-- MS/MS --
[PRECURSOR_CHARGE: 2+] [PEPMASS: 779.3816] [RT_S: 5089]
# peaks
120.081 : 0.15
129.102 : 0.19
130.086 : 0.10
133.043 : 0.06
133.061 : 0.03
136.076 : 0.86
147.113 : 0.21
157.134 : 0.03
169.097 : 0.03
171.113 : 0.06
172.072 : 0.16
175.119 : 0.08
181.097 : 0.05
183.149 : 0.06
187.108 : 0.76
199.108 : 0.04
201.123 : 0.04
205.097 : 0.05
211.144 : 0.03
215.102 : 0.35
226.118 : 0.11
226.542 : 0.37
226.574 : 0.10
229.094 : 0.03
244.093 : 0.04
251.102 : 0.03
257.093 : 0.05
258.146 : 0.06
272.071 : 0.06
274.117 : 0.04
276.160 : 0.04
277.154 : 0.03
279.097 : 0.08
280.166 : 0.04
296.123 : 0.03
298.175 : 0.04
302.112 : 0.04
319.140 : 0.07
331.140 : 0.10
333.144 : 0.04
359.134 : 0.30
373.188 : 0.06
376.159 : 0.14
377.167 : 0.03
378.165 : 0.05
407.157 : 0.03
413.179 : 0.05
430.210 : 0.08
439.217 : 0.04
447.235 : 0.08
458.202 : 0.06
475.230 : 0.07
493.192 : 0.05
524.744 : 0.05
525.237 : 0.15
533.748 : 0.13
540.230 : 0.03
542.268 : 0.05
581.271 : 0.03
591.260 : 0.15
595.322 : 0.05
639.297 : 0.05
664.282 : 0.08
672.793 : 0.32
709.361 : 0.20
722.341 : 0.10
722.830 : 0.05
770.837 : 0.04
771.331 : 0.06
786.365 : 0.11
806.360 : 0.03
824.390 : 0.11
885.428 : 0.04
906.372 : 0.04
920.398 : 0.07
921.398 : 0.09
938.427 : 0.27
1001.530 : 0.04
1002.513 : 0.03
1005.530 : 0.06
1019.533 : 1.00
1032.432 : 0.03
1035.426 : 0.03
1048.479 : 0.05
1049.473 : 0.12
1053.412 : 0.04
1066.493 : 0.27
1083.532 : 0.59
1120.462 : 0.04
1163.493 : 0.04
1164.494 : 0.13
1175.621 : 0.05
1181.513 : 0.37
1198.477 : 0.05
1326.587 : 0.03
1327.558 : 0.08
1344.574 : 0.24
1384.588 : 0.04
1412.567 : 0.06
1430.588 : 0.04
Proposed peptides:
- GNFGVPTVFVSM[+15.9949]MR: 55%
- GNFGVPTVFVSMM[+15.9949]R: 40%
Same sequence; the site is what is uncertain.
Organism: Fervidobacterium pennivorans | Precursor neutral mass: 1556.749 Da
Peak annotations under the best match:
120.081	F immonium
172.072	b(2)
175.119	y(1)
280.166	internal VPT-H2O
298.175	internal VPT
302.112	b(3)-NH3
319.140	b(3)
359.134	b(4)-NH3
376.159	b(4)
447.235	a(5)
458.202	b(5)-NH3
475.230	b(5)
540.230	y(4)
542.268	y(9)++
639.297	y(5)
786.365	y(6)
885.428	y(7)
1019.533	y(9)-CH4SO
1083.532	y(9)
1175.621	y(11)-CH4SO

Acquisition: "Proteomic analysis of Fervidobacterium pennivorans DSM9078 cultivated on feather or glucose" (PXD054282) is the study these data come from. The sample comes from Fervidobacterium pennivorans DSM 9078. The peptides come from proteins digested with trypsin. Acquired on Orbitrap Exploris 480.